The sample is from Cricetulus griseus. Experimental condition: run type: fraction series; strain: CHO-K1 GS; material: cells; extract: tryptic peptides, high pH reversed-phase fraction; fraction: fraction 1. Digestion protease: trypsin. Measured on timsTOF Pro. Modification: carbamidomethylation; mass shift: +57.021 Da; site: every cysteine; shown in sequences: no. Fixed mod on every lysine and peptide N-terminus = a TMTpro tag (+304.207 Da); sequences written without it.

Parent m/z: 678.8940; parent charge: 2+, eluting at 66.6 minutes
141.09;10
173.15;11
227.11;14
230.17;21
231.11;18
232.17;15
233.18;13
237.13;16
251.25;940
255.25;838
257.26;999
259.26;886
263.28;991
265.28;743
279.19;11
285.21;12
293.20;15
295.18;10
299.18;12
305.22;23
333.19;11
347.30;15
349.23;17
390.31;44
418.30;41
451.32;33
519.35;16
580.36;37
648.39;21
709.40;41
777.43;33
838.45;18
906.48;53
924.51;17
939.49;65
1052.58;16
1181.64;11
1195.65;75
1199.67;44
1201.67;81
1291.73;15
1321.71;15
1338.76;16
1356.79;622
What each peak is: 451.32 is y1 | 709.40 is y4 | 838.45 is y5 | 939.49 is y6 | 418.30 is b1 | 519.35 is b2 | 648.39 is b3 | 906.48 is b6 | 390.31 is a1 | 1356.79 is p
Best match: LTESNGK
Confidence: 0.90
Could also be: n/a
Theoretical neutral mass: 1355.7906 Da
Precursor mass error: -12.6 ppm
Bond coverage: 4 of 6
Observed mass: 1355.773 Da
Residues the ladder does not order: S4-G6